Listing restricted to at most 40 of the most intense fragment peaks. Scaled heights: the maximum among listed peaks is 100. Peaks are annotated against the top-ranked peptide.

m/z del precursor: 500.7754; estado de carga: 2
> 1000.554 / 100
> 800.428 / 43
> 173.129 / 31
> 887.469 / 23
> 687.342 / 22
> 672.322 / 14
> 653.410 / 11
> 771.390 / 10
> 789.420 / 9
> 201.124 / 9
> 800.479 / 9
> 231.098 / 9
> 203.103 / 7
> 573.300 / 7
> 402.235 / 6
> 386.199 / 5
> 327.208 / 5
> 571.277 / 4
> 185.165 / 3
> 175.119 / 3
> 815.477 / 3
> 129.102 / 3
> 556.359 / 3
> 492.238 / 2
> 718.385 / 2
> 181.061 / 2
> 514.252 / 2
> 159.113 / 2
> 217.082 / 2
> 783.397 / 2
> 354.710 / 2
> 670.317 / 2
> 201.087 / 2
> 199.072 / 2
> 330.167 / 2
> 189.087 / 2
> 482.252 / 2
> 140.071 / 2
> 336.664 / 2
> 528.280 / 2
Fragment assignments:
y4	402.235
y6 +GN	573.300
y7 +N	687.342
y8 +I	800.428
b2 +TV	201.124
y1-H2O	129.102
y7-NH3	670.317
y8-NH3	783.397
a2	173.129
Suggested sequence: TVINGNPASK [probable]
Formula: C42H73N13O15; Calculated monoisotopic mass: 999.5349 Da; Bond coverage: 4 of 9; Source protein: Lysine-specific demethylase 3A (KDM3A, Q9Y4C1); Protein positions: 210-219

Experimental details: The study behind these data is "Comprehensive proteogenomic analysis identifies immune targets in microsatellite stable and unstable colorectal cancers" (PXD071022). The sample under study is from Homo sapiens. Experimental condition: material: primary tumor tissue (colon); clinical group: colorectal adenocarcinoma; extract: HLA class I peptides (W6/32 immunoprecipitation). Undigested sample; no protease applied. The measurements were made on Orbitrap Ascend.